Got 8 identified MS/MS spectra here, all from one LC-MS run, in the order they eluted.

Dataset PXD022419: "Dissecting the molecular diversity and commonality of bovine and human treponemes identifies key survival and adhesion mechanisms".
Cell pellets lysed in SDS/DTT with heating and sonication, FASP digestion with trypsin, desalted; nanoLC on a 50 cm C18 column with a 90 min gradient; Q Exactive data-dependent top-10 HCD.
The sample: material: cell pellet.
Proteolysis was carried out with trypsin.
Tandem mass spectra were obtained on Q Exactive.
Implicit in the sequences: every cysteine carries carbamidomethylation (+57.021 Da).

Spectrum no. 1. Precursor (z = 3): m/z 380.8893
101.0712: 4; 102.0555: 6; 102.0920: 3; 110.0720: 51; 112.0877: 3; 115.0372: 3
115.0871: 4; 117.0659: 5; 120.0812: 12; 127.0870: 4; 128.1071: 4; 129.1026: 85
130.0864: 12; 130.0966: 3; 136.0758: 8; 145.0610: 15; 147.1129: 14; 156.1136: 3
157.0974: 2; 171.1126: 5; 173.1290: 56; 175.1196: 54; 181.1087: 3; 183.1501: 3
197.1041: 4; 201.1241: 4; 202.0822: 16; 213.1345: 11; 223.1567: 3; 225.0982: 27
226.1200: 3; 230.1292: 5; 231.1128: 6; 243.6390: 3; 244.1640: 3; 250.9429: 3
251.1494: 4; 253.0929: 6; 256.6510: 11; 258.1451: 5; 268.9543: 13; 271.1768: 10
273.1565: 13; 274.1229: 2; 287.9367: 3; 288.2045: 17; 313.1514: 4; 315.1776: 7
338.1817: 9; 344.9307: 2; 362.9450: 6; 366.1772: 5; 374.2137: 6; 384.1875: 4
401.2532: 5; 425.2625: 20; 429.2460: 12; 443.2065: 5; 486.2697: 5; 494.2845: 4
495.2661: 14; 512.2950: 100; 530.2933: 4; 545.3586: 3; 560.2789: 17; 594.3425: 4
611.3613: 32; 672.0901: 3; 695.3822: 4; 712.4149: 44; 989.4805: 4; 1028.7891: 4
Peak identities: 175.1196 y1+, 288.2045 y2+, 425.2625 y3+, 213.1345 y3++, 512.2950 y4+, 256.6510 y4++, 611.3613 y5+, 712.4149 y6+, 273.1565 b3+, 429.2460 b5+, 530.2933 b6+, 271.1768 y2-NH3+, 494.2845 y4-H2O+, 495.2661 y4-NH3+, 594.3425 y5-NH3+, 695.3822 y6-NH3+, 313.1514 b4-NH3+, 401.2532 a5+, 117.0659 internal SG-CO, 129.1026 internal GV-CO, 145.0610 internal SG, 157.0974 internal GV, 173.1290 internal VT-CO, 197.1041 internal SH-CO, 201.1241 internal VT, 202.0822 internal SGG, 223.1567 internal HL-CO, 225.0982 internal SH, 251.1494 internal HL, 258.1451 internal GVT, 338.1817 internal SHL, 110.0720 immonium H, 112.0877 immonium R-NH3
Interpretation: KSGGVTVSHLR (confident, 99%)

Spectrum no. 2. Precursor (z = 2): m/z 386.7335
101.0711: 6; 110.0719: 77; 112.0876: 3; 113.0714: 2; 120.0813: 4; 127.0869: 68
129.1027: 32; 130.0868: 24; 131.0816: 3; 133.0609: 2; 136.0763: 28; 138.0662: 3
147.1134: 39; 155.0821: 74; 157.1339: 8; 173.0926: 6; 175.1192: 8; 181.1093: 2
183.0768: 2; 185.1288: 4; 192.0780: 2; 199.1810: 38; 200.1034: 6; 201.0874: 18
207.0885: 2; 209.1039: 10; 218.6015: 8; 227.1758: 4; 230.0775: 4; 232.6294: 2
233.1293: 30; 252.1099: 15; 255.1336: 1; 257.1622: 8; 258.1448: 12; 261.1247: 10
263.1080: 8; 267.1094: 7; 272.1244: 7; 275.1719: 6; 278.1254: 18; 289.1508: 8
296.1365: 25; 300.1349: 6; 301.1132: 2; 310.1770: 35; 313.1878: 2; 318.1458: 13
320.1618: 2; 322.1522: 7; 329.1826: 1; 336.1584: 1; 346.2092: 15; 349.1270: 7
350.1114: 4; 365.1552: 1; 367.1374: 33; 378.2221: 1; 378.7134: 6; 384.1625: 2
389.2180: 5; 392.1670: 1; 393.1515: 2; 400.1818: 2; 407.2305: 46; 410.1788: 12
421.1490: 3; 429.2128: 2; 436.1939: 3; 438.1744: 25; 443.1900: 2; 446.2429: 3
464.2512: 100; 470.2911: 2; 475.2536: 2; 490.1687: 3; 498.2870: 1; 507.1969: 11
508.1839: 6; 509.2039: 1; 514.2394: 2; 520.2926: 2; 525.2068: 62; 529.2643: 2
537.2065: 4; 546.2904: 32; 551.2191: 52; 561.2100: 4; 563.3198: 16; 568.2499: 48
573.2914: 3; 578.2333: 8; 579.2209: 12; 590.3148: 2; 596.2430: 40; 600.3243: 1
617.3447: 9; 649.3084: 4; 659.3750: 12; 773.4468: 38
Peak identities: 147.1134 y1+, 275.1719 y2+, 346.2092 y3+, 475.2536 y4+, 546.2904 y5+, 659.3750 y6+, 227.1758 b2+, 129.1027 y1-H2O+, 130.0868 y1-NH3+, 257.1622 y2-H2O+, 258.1448 y2-NH3+, 329.1826 y3-NH3+, 529.2643 y5-NH3+, 199.1810 a2+, 378.2221 parent-NH3++, 101.0711 immonium Q
Interpretation: IIAEAQK (fairly confident, 90%)
Another precursor seems to contribute: SAHNDAVGPYK, 3+, precursor 386.86. Ions: 296.1365 b3+, 310.1770 y2+, 407.2305 y3+, 410.1788 b4+, 464.2512 y4+, 525.2068 b5+, 563.3198 y5+, 596.2430 b6+

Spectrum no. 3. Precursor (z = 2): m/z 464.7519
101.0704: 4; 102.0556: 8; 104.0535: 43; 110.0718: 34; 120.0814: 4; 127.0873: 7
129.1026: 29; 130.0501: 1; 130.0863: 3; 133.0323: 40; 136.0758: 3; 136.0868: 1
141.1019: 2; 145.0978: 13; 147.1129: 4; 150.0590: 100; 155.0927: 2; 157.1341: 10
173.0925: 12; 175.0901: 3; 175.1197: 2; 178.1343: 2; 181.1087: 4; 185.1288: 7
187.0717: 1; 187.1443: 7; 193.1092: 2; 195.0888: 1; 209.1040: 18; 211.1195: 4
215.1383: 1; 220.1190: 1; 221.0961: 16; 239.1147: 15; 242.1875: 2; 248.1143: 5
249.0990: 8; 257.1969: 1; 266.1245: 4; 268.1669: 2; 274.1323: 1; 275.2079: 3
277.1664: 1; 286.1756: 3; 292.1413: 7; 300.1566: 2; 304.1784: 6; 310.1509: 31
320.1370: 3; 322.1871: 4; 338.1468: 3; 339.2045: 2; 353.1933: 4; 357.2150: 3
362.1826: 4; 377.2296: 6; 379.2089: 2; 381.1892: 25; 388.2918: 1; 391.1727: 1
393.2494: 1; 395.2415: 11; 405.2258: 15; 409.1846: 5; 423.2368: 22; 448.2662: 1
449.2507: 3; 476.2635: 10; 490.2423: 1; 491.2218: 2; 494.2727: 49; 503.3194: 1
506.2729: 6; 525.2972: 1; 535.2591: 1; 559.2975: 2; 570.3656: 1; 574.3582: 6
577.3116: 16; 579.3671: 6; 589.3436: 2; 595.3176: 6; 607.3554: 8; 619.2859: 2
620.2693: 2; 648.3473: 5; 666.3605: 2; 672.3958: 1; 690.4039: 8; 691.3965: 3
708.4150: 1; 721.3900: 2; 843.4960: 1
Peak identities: 150.0590 y1+, 221.0961 y2+, 506.2729 y5+, 185.1288 b2+, 286.1756 b3+, 423.2368 b4+, 494.2727 b5+, 607.3554 b6+, 304.1784 b6++, 708.4150 b7+, 268.1669 b3-H2O+, 405.2258 b4-H2O+, 476.2635 b5-H2O+, 589.3436 b6-H2O+, 690.4039 b7-H2O+, 157.1341 a2+, 395.2415 a4+, 579.3671 a6+, 145.0978 internal AT-CO, 173.0925 internal AT, 181.1087 internal HA-CO, 187.1443 internal IT-CO, 209.1040 internal HA, 211.1195 internal TH-CO, 215.1383 internal IT, 239.1147 internal TH, 292.1413 internal ATH-H2O, 310.1509 internal ATH, 322.1871 internal HAI, 357.2150 internal AITA, 381.1892 internal ATHA, 104.0535 immonium M, 110.0718 immonium H
Interpretation: IATHAITAM (confident, 99%)

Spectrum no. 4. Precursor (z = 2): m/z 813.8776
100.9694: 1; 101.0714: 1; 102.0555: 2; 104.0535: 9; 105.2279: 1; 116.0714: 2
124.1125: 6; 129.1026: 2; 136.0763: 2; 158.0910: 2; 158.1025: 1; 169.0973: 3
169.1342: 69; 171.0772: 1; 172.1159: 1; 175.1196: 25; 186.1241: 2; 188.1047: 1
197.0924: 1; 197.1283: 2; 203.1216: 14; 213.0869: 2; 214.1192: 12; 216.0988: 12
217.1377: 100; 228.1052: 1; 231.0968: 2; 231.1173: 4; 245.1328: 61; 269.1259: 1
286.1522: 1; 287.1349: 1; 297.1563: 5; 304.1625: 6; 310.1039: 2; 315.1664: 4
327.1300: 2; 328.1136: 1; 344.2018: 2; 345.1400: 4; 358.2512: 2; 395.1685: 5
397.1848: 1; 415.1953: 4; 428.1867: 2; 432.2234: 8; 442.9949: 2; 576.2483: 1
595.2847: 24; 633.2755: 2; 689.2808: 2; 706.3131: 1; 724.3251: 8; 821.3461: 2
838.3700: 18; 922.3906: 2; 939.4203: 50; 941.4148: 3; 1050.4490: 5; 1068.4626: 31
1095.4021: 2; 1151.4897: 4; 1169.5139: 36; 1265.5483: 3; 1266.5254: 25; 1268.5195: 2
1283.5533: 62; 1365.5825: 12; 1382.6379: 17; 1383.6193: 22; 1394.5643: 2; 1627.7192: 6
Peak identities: 175.1196 y1+, 304.1625 y2+, 432.2234 y3+, 595.2847 y4+, 724.3251 y5+, 838.3700 y6+, 939.4203 y7+, 1068.4626 y8+, 1169.5139 y9+, 1283.5533 y10+, 245.1328 b2+, 344.2018 b3+, 158.0910 y1-NH3+, 286.1522 y2-H2O+, 287.1349 y2-NH3+, 415.1953 y3-NH3+, 706.3131 y5-H2O+, 821.3461 y6-NH3+, 922.3906 y7-NH3+, 1050.4490 y8-H2O+, 1151.4897 y9-H2O+, 576.2483 y9-H2O++, 1265.5483 y10-H2O+, 1266.5254 y10-NH3+, 633.2755 y10-H2O++, 217.1377 a2+, 186.1241 internal VN-CO, 188.1047 internal NT-CO, 203.1216 internal MV-CO, 213.0869 internal TE-H2O, 214.1192 internal VN, 216.0988 internal NT, 231.0968 internal TE, 231.1173 internal MV, 297.1563 internal VNT-H2O, 315.1664 internal VNT, 327.1300 internal NTE-H2O, 345.1400 internal NTE, 101.0714 immonium Q, 102.0555 immonium E, 104.0535 immonium M, 136.0763 immonium Y
Interpretation: IMVNTETNEYQER (confident, 99%)

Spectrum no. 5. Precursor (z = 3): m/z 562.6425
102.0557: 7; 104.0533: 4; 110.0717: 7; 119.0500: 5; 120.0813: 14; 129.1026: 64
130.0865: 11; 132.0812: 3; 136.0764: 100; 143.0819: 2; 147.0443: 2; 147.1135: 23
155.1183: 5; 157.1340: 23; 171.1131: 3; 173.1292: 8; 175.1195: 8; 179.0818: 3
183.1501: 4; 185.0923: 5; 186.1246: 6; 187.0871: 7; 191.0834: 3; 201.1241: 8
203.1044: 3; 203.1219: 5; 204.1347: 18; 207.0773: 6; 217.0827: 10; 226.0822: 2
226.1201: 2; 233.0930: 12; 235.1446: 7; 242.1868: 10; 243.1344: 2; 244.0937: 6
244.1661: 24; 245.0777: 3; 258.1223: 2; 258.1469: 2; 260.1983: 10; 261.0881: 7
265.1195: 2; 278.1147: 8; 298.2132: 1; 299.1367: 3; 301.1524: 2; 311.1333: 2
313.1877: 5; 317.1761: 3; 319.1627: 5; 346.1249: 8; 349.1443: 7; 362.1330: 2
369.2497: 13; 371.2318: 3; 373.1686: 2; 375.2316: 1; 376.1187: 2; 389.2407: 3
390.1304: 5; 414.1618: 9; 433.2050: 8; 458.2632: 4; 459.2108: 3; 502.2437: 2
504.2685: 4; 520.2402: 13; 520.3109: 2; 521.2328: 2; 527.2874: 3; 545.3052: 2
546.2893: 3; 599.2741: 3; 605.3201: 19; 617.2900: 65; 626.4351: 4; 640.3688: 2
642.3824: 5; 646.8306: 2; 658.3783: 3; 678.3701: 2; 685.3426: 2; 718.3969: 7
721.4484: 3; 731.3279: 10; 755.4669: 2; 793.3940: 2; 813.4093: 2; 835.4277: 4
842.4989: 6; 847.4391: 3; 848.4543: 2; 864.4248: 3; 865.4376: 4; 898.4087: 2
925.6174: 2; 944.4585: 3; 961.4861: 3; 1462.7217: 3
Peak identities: 147.1135 y1+, 204.1347 y2+, 319.1627 y3+, 433.2050 y4+, 520.2402 y5+, 617.2900 y6+, 731.3279 y7+, 298.2132 b3+, 642.3824 b6+, 755.4669 b7+, 842.4989 b8+, 129.1026 y1-H2O+, 130.0865 y1-NH3+, 186.1246 y2-H2O+, 301.1524 y3-H2O+, 599.2741 y6-H2O+, 157.1340 a2+, 299.1367 internal NPS, 414.1618 internal PSND, 458.2632 internal LKSE, 102.0557 immonium E
Interpretation: AILKSELSLNPSNDGK (confident, 99%)
Another precursor seems to contribute: YNELTDELK, 2+, precursor 562.78. Ions: 260.1983 y2+, 278.1147 b2+, 389.2407 y3+, 504.2685 y4+, 718.3969 y6+, 847.4391 y7+, 961.4861 y8+

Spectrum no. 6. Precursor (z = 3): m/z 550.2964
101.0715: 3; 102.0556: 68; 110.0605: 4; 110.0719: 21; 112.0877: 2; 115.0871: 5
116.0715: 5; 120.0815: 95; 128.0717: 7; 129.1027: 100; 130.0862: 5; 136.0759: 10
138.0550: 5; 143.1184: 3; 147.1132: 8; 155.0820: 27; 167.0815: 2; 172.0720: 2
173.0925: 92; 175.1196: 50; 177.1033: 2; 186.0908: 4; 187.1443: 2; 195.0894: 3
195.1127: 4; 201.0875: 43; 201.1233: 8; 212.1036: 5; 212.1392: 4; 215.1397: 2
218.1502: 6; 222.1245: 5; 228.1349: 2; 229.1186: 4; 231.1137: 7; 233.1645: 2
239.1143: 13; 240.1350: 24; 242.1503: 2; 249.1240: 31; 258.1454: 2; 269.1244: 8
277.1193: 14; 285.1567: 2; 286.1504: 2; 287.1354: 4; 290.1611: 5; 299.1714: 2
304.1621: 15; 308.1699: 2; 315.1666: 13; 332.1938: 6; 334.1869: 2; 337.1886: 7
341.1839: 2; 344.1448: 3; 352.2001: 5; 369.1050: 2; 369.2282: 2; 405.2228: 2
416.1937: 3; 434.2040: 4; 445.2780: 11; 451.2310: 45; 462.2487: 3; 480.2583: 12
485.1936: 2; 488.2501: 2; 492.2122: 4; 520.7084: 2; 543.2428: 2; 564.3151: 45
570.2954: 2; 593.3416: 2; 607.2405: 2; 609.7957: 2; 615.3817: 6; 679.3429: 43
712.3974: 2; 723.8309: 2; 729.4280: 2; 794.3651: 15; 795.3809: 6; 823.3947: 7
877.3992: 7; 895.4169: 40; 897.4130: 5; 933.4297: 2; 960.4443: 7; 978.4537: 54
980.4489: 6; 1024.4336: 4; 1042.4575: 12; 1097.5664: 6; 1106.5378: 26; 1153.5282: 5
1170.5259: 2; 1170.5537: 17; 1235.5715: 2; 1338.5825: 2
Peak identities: 147.1132 y1+, 218.1502 y2+, 332.1938 y3+, 445.2780 y4+, 615.3817 y6+, 729.4280 y7+, 239.1143 b2+, 352.2001 b3+, 480.2583 b4+, 593.3416 b5+, 823.3947 b7+, 129.1027 y1-H2O+, 130.0862 y1-NH3+, 201.1233 y2-NH3+, 315.1666 y3-NH3+, 712.3974 y7-NH3+, 334.1869 b3-H2O+, 462.2487 b4-H2O+, 101.0715 immonium Q, 110.0719 immonium H
Interpretation: HTLQIDDPNGIINAK (fairly confident, 90%)

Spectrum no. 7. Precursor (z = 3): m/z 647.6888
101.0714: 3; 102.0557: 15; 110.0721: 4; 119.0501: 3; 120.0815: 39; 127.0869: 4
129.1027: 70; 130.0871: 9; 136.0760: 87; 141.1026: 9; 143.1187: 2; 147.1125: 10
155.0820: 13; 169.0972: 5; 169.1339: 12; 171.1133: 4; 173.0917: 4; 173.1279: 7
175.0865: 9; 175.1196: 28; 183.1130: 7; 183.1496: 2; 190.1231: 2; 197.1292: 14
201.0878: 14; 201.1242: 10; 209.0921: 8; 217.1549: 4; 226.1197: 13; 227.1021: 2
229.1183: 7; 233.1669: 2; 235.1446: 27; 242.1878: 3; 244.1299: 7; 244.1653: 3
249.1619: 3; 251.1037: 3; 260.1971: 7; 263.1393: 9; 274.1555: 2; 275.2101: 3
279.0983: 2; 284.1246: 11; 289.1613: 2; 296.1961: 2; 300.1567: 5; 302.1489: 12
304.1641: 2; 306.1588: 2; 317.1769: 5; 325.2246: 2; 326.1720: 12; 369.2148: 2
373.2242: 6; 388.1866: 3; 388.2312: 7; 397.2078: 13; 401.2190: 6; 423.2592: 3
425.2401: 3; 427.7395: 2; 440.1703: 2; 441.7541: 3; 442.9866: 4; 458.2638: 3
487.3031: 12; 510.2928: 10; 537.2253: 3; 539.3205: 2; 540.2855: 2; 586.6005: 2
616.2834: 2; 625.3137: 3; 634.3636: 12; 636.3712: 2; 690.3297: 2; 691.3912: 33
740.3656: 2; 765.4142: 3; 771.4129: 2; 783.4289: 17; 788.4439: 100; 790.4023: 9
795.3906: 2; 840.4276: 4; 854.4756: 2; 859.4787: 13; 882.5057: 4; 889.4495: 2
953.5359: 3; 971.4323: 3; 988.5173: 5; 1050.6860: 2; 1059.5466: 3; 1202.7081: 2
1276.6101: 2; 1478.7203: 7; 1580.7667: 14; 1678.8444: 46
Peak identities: 175.1196 y1+, 289.1613 y2+, 388.2312 y3+, 487.3031 y4+, 634.3636 y5+, 691.3912 y6+, 788.4439 y7+, 859.4787 y8+, 988.5173 y9+, 1059.5466 y10+, 229.1183 b2+, 458.2638 b4+, 783.4289 b7+, 882.5057 b8+, 441.7541 b8++, 953.5359 b9+, 771.4129 y7-NH3+, 636.3712 b6-H2O+, 765.4142 b7-H2O+, 201.1242 a2+, 226.1197 internal APG, 300.1567 internal EVA, 302.1489 internal PGF, 304.1641 internal GFV, 326.1720 internal PVE, 401.2190 internal PGFV, 425.2401 internal PVEV, 102.0557 immonium E, 120.0815 immonium F
Interpretation: LDKTPVEVAEAPGFVVNR (confident, 99%)

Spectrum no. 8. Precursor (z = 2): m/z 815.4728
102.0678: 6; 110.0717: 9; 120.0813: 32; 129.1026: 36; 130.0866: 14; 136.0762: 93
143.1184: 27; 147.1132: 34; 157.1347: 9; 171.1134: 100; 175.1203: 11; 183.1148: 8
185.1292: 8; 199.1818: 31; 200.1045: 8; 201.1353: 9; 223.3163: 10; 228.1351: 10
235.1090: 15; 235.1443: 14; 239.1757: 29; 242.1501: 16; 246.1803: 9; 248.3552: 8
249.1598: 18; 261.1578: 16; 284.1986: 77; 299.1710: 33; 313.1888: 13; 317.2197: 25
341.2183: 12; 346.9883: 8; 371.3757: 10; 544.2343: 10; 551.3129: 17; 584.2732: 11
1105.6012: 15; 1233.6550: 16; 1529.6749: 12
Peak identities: 147.1132 y1+, 246.1803 y2+, 317.2197 y3+, 551.3129 y5+, 1105.6012 y12+, 1233.6550 y14+, 171.1134 b2+, 284.1986 b3+, 129.1026 y1-H2O+, 130.0866 y1-NH3+, 143.1184 a2+, 157.1347 internal AI-CO, 185.1292 internal AI, 200.1045 internal AQ, 235.1090 internal AY, 242.1501 internal IGA, 299.1710 internal QAV, 136.0762 immonium Y
Interpretation: VAIIGAGGAAQAVAYAVK (fairly confident, 90%)